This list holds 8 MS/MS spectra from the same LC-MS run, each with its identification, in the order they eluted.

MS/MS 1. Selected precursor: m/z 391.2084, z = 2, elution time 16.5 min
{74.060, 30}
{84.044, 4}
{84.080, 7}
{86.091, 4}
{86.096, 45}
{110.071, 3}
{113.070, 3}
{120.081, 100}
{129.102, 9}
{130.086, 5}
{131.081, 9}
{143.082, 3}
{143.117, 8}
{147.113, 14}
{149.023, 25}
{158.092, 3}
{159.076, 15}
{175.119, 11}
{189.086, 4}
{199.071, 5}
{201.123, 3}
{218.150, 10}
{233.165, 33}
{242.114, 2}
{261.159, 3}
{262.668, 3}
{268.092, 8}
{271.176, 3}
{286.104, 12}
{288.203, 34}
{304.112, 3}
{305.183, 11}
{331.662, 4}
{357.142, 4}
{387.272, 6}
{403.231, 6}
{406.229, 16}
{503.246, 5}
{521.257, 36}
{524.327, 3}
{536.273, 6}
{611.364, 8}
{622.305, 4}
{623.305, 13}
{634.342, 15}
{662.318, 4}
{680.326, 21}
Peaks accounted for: 74.06 immonium T, 84.08 immonium K-NH3, 86.10 immonium L/I, 120.08 immonium F, 129.10 y1-H2O, 130.09 y1-NH3, 131.08 int. SA-CO, 147.11 y1, 159.08 int. SA, 189.09 int. TS, 201.12 y2-NH3, 218.15 y2, 233.17 a2, 261.16 b2, 286.10 int. DTS-H2O, 304.11 int. DTS, 305.18 y3, 406.23 y4, 503.25 y5-H2O, 521.26 y5, 634.34 y6
Best candidate: FIDTSAK
Confidence in the match: high
PTMs: none
Share of listed intensity explained: 66%
Measured neutral mass: 780.402 Da

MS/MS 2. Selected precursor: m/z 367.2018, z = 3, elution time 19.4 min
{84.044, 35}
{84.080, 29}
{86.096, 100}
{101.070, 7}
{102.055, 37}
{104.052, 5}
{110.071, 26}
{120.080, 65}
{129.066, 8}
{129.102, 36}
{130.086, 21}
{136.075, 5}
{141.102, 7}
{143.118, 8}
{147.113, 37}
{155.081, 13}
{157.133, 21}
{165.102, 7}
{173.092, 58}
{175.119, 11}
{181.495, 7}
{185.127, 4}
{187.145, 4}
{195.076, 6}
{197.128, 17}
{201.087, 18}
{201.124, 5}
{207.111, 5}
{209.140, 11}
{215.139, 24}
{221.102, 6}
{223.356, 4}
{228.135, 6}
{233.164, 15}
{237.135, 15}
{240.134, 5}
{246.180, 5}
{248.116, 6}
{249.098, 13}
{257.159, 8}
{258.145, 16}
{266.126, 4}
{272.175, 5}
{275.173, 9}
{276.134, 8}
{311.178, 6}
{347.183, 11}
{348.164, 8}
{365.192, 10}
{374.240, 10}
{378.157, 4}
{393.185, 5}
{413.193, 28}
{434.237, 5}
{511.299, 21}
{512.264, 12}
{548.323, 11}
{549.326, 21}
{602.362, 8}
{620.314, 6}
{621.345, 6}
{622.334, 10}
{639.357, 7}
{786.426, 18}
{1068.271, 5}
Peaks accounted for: 84.04 immonium E-H2O, 84.08 immonium K-NH3, 86.10 immonium L/I, 101.07 immonium Q, 102.06 immonium E, 110.07 immonium H, 120.08 immonium F, 129.10 y1-H2O, 130.09 y1-NH3, 147.11 y1, 173.09 a2, 201.09 b2, 209.14 int. HV-CO, 228.14 int. VQ, 237.14 int. HV, 257.16 y2-H2O, 258.15 y2-NH3, 266.13 int. QH, 275.17 y2, 276.13 int. FQ, 365.19 int. QHV, 374.24 y3, 413.19 int. FQH, 511.30 y4, 512.26 int. FQHV, 622.33 y5-NH3, 639.36 y5, 786.43 y6
Best candidate: AEIFQHVQK
Confidence in the match: high
PTMs: none
Share of listed intensity explained: 68%
Measured neutral mass: 1098.584 Da

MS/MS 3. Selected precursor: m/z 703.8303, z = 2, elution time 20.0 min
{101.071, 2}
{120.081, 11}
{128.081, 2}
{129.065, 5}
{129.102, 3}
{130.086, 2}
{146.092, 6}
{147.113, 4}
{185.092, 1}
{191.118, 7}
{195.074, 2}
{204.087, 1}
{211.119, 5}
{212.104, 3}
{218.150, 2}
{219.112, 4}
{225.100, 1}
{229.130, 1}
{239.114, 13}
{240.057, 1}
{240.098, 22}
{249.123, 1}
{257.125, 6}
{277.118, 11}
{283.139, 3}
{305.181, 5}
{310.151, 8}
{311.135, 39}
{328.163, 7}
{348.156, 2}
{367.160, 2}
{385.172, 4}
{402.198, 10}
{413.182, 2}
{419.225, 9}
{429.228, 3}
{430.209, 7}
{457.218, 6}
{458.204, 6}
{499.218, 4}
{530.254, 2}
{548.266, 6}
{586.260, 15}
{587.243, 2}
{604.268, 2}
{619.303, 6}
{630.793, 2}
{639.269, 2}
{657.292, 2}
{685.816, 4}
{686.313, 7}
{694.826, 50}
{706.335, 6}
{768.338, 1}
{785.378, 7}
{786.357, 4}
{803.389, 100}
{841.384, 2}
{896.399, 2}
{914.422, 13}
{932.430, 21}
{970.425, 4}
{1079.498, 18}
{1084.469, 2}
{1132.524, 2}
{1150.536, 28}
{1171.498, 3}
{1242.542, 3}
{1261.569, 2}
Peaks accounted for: 101.07 a1, 120.08 immonium F, 129.10 y1-H2O, 130.09 y1-NH3, 147.11 y1, 185.09 int. PS, 191.12 int. AF-CO, 218.15 y2, 219.11 int. AF, 229.13 a2, 239.11 b2-H2O, 240.10 b2-NH3, 249.12 int. FE-CO, 257.13 b2, 277.12 int. FE, 305.18 y3, 310.15 y6++, 311.14 b3-NH3, 328.16 b3, 348.16 int. AFE, 385.17 int. EPSA, 402.20 y8++, 419.23 y4, 457.22 b4-H2O, 458.20 b4-NH3, 530.25 y5-H2O, 548.27 y5, 586.26 b5-H2O, 587.24 b5-NH3, 604.27 b5, 619.30 y6, 630.79 y12-H2O++, 694.83 p-H2O++, 706.34 y7, 785.38 y8-H2O, 786.36 y8-NH3, 803.39 y8, 841.38 b8-H2O, 914.42 y9-H2O, 932.43 y9, 970.43 b9-H2O, 1079.50 y10, 1084.47 b10-H2O, 1132.52 y11-H2O, 1150.54 y11, 1171.50 b11-H2O, 1242.54 b12-H2O, 1261.57 y12-NH3
Best candidate: QQAFEPSAENSAK
Confidence in the match: high
PTMs: none
Share of listed intensity explained: 88%
Measured neutral mass: 1405.646 Da

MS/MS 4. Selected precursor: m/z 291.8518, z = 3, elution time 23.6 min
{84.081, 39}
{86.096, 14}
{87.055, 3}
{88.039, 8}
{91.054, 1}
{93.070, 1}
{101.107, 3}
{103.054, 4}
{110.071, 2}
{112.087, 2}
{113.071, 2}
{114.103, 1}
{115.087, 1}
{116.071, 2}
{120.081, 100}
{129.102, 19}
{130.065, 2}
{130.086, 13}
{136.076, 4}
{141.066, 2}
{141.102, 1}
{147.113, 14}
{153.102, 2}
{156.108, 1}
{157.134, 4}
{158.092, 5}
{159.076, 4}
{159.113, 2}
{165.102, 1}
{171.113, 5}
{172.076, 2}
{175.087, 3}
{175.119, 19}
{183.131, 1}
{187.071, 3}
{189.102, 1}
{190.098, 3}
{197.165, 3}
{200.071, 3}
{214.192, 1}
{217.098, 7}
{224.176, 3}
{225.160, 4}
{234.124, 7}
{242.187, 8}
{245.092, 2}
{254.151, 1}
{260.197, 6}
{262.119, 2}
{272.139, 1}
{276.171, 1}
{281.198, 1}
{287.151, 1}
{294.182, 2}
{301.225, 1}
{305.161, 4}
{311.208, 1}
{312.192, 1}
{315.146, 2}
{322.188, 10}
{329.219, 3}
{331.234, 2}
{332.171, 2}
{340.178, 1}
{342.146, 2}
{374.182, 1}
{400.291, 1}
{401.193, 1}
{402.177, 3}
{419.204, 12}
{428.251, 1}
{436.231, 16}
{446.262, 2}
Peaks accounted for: 84.08 immonium K-NH3, 86.10 immonium L/I, 88.04 immonium D, 101.11 a1, 129.10 y1-H2O, 130.09 y1-NH3, 147.11 y1, 156.11 b3-H2O++, 214.19 a2, 224.18 b2-H2O, 225.16 b2-NH3, 242.19 b2, 260.20 y2, 301.23 a3, 311.21 b3-H2O, 312.19 b3-NH3, 329.22 b3, 331.23 y3, 428.25 y4-H2O, 446.26 y4
Best candidate: KLSVDALK
Confidence in the match: high
PTMs: none
Share of listed intensity explained: 35%
Measured neutral mass: 872.534 Da

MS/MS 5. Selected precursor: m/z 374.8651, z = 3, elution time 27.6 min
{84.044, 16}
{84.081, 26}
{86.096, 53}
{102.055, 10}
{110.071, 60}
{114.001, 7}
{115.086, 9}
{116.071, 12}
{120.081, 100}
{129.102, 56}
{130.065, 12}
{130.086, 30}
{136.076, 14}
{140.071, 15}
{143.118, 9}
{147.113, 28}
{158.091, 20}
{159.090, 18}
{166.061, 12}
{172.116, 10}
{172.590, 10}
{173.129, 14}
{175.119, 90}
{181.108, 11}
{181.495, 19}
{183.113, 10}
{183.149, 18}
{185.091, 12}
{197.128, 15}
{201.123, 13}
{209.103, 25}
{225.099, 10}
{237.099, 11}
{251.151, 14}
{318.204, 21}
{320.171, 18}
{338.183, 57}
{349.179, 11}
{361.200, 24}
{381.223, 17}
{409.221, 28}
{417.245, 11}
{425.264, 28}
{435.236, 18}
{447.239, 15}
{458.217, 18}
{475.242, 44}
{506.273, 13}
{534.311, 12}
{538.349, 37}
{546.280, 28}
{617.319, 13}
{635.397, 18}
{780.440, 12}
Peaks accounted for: 86.10 immonium L/I, 110.07 immonium H, 158.09 y1-NH3, 159.09 immonium W, 172.59 y2-NH3++, 173.13 a2, 175.12 y1, 181.11 int. HA-CO, 183.11 b2-H2O, 201.12 b2, 209.10 int. HA, 251.15 int. IH, 320.17 b3-H2O, 338.18 b3, 349.18 y6-NH3++, 361.20 y2, 381.22 a4, 409.22 b4, 458.22 y3-NH3, 475.24 y3, 506.27 b5, 546.28 y4, 617.32 y5
Best candidate: SIHAPAANWR
Confidence in the match: high
PTMs: none
Share of listed intensity explained: 49%
Measured neutral mass: 1121.573 Da

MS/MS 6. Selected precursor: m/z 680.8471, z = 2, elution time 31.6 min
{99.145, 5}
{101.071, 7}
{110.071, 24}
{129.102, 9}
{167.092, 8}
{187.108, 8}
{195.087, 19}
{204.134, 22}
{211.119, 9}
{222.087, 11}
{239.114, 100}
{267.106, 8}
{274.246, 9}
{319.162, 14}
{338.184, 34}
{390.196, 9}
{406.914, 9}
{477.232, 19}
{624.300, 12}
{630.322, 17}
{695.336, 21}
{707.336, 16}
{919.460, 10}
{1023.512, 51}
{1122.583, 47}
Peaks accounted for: 101.07 immonium Q, 110.07 immonium H, 129.10 y1-H2O, 187.11 y2-NH3, 204.13 y2, 211.12 a2, 239.11 b2, 319.16 y3, 338.18 b3, 390.20 y4, 477.23 y5, 624.30 y6, 630.32 y12++, 695.34 y7, 919.46 y9-NH3, 1023.51 y10, 1122.58 y11
Best candidate: THVSQLAFSADGK
Confidence in the match: high
PTMs: none
Share of listed intensity explained: 83%
Measured neutral mass: 1359.680 Da

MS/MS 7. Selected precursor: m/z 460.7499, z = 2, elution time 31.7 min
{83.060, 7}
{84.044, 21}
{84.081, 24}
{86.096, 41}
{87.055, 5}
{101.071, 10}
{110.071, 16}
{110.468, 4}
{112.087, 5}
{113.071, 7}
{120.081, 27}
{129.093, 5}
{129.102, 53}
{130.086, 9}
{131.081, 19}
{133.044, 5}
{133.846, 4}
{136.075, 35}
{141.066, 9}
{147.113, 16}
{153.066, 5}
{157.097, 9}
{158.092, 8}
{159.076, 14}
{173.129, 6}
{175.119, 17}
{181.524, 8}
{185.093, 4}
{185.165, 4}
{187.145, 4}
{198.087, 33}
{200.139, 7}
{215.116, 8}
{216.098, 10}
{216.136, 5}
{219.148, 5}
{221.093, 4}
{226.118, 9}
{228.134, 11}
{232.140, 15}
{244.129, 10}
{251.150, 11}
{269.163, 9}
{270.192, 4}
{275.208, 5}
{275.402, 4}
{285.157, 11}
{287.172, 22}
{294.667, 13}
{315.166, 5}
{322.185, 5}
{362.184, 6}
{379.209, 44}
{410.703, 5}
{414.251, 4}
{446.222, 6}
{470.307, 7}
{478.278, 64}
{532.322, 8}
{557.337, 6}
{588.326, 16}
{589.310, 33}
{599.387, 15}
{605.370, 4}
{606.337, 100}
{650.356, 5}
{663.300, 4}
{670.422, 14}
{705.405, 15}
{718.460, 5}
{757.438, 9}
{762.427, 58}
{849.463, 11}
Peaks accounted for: 84.04 immonium Q-NH3, 101.07 immonium Q, 112.09 immonium R-NH3, 120.08 immonium F, 129.10 int. GV-CO, 131.08 a2, 141.07 b2-H2O, 157.10 int. GV, 158.09 y1-NH3, 159.08 b2, 175.12 y1, 198.09 b3-H2O, 200.14 int. VQ-CO, 215.12 y2-NH3, 216.10 b3, 226.12 int. SGV-H2O, 228.13 int. VQ, 232.14 y2, 244.13 int. SGV, 285.16 int. GVQ, 287.17 a4, 315.17 b4, 362.18 y3-NH3, 379.21 y3, 478.28 y4, 589.31 y5-NH3, 606.34 y5, 705.41 y6, 762.43 y7, 849.46 y8
Best candidate: ASGVQVFGR
Confidence in the match: high
PTMs: none
Share of listed intensity explained: 63%
Measured neutral mass: 919.485 Da

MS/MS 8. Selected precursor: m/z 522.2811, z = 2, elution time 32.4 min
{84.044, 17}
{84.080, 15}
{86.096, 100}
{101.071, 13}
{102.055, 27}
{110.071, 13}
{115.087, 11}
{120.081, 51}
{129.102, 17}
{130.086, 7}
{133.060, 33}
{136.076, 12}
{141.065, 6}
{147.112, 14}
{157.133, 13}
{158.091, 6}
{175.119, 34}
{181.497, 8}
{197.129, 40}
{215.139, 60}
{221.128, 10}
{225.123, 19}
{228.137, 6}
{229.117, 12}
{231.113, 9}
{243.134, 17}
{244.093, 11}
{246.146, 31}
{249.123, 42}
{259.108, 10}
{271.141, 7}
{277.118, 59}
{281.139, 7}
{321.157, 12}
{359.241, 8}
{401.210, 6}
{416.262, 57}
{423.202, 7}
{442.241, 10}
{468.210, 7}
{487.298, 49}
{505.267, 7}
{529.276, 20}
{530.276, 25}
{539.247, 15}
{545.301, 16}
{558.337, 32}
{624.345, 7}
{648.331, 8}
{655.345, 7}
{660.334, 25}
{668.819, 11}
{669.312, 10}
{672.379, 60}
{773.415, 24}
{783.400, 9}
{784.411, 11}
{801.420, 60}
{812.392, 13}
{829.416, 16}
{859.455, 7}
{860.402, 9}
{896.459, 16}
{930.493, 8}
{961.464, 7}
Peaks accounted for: 84.04 immonium E-H2O, 86.10 immonium L/I, 102.06 a1, 158.09 y1-NH3, 175.12 y1, 215.14 a2, 225.12 b2-H2O, 243.13 b2, 244.09 int. EN, 271.14 int. AAGA, 359.24 y3, 401.21 y8++, 416.26 y4, 468.21 b4-H2O, 487.30 y5, 539.25 b5-H2O, 558.34 y6, 672.38 y7, 801.42 y8
Best candidate: ELENAAGALR
Confidence in the match: fairly high
PTMs: none
Share of listed intensity explained: 45%
Measured neutral mass: 1042.548 Da

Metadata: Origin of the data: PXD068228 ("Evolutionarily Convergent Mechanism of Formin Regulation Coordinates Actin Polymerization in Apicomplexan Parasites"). Organism(s): Toxoplasma gondii ME49. Sample details: strain: ME49; extract: in-gel tryptic digest. Proteolysis was carried out with trypsin. Run on Orbitrap Eclipse.